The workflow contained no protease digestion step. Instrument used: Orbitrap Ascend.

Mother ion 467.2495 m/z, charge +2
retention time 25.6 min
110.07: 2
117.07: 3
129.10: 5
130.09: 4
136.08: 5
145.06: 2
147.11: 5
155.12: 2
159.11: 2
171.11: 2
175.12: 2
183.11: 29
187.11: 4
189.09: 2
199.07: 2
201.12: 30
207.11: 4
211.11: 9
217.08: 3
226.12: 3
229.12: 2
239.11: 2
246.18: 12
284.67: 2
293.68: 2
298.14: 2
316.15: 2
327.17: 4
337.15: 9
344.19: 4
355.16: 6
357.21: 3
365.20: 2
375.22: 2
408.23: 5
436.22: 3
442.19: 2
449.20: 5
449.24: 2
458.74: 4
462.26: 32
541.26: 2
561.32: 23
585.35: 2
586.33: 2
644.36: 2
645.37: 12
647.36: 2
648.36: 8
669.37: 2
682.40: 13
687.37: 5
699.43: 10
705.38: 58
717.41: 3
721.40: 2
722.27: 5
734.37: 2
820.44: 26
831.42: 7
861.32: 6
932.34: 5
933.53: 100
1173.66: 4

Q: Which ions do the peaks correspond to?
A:
  147.11 y1+ +K
  246.18 y2+ +V
  375.22 y3+ +E
  462.26 y4+ +S
  561.32 y5+ +V
  648.36 y6+ +S
  705.38 y7+ +G
  229.12 b2+ +EV
  129.10 y1-H2O+
  130.09 y1-NH3+
  357.21 y3-H2O+
  687.37 y7-H2O+
  344.19 y7-H2O++
  211.11 b2-H2O+
  355.16 b4-H2O+
  541.26 b6-H2O+
  201.12 a2+
  458.74 prec-NH3++
  298.14 int(VSE-H2O)
  316.15 int(VSE)

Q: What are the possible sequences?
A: EVGSVSEVK (confident)

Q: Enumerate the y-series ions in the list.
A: y1, y2, y3, y4, y5, y6 and y7.

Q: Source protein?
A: Band 4.1-like protein 2 (EPB41L2, O43491), residues 4 to 12.